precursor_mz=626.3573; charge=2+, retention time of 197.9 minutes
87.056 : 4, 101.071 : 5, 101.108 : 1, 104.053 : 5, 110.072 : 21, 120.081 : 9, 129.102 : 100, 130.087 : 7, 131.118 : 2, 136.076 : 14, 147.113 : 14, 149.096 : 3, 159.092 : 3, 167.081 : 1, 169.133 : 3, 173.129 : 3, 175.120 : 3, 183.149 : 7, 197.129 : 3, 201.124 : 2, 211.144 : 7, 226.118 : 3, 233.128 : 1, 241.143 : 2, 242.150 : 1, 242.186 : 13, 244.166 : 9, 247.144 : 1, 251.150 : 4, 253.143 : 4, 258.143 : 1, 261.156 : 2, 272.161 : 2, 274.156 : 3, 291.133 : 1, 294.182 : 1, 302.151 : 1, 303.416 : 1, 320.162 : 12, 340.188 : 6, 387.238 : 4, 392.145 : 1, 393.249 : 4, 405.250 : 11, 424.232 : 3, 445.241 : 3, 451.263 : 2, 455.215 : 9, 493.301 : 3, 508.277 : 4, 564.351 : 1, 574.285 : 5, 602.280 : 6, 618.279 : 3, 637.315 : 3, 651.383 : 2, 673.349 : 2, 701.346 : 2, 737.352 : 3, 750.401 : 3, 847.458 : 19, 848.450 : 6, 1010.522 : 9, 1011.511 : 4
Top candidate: LKYPLEDFVK
Assignment confidence: very strong
Matched intensity: 61%; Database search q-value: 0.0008; Protein match: 4-aminobutyrate aminotransferase, mitochondrial (ABAT, A0ABI7WPM3); Residues: 251-260; Species: Felis catus; Order not shown by the fragments: L1-K2, F8-V9
Matched peaks:
87.056 : 4 [unknown], 101.071 : 5 [unknown], 101.108 : 1 [immonium K], 104.053 : 5 [unknown], 110.072 : 21 [unknown], 120.081 : 9 [immonium F], 129.102 : 100 [y1-H2O], 130.087 : 7 [y1-NH3], 131.118 : 2 [unknown], 136.076 : 14 [immonium Y], 147.113 : 14 [y1], 149.096 : 3 [unknown], 159.092 : 3 [unknown], 167.081 : 1 [unknown], 169.133 : 3 [unknown], 173.129 : 3 [unknown], 175.120 : 3 [unknown], 183.149 : 7 [unknown], 197.129 : 3 [unknown], 201.124 : 2 [unknown], 211.144 : 7 [unknown], 226.118 : 3 [unknown], 233.128 : 1 [unknown], 241.143 : 2 [unknown], 242.150 : 1 [unknown], 242.186 : 13 [b2], 244.166 : 9 [unknown], 247.144 : 1 [unknown], 251.150 : 4 [unknown], 253.143 : 4 [unknown], 258.143 : 1 [unknown], 261.156 : 2 [unknown], 272.161 : 2 [unknown], 274.156 : 3 [unknown], 291.133 : 1 [unknown], 294.182 : 1 [unknown], 302.151 : 1 [unknown], 303.416 : 1 [unknown], 320.162 : 12 [unknown], 340.188 : 6 [PLE internal], 387.238 : 4 [b3-H2O], 392.145 : 1 [EDF internal], 393.249 : 4 [y3], 405.250 : 11 [b3], 424.232 : 3 [y7(2+)], 445.241 : 3 [unknown], 451.263 : 2 [unknown], 455.215 : 9 [PLED internal], 493.301 : 3 [unknown], 508.277 : 4 [y4], 564.351 : 1 [unknown], 574.285 : 5 [unknown], 602.280 : 6 [PLEDF internal], 618.279 : 3 [unknown], 637.315 : 3 [y5], 651.383 : 2 [unknown], 673.349 : 2 [unknown], 701.346 : 2 [PLEDFV internal], 737.352 : 3 [unknown], 750.401 : 3 [y6], 847.458 : 19 [y7], 848.450 : 6 [unknown], 1010.522 : 9 [y8], 1011.511 : 4 [unknown]

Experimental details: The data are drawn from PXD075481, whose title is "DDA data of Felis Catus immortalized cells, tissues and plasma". Source organism: Felis catus. The sample: material: brain tissue; health: healthy. For digestion, trypsin was used. Spectra were acquired by HCD fragmentation; the instrument was Q Exactive HF.